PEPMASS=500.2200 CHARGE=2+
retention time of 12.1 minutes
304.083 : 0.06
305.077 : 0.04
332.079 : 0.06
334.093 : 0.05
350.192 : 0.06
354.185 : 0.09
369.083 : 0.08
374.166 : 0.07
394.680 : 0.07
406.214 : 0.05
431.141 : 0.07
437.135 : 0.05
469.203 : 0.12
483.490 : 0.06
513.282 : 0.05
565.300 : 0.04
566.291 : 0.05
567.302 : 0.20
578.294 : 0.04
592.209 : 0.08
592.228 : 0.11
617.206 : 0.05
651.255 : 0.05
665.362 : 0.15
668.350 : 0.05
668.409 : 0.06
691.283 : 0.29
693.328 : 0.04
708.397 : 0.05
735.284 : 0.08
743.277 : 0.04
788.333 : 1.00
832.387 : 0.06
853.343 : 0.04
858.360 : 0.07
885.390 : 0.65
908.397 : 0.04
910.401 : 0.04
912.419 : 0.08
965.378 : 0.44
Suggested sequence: NPPVY[+79.9663]SSR
Match probability: 98%
PTMs: phosphorylation on Y5
Molecular formula: C40H63N12O16P
Calculated mass: 998.4223 Da
Error: +3.2 ppm
Explained intensity: 43%
Bonds covered: 5 of 7
Protein match: MAX gene-associated protein (MGA, Q8IWI9)
Species: Homo sapiens
Order not shown by the fragments: S6-R8
Assigned peaks: 592.209 (y_4) | 651.255 (b_5) | 691.283 (y_5) | 788.333 (y_6) | 885.390 (y_7)

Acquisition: The biological source of the sample is Homo sapiens. The protease here was trypsin.